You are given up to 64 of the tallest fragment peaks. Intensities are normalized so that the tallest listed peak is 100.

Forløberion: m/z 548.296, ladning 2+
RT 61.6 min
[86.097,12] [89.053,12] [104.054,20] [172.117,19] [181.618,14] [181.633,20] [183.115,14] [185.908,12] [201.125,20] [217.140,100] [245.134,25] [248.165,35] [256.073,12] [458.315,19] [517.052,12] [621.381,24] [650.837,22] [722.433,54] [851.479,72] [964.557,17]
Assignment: MLETYVIAR (confidence 0.99)
Elemental formula: C49H82N12O14S; Calculated monoisotopic mass: 1094.5794 Da; Intensity explained: 64%; Bond coverage: 5 of 8; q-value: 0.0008; Measured neutral mass: 1094.577 Da
Labelled peaks: 86.097 (immonium L/I) | 104.054 (immonium M) | 217.140 (a2) | 245.134 (b2) | 458.315 (y4) | 621.381 (y5) | 722.433 (y6) | 851.479 (y7) | 964.557 (y8)

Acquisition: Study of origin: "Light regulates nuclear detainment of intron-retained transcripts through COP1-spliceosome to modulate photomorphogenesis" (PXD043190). Derived from Arabidopsis thaliana. Conditions of this sample: genotype: DCS3 overexpression (HA tag); treatment: immunoprecipitation bait DCS3 (HA tag). The protease here was trypsin. MS/MS on Orbitrap Fusion, fragmentation by HCD.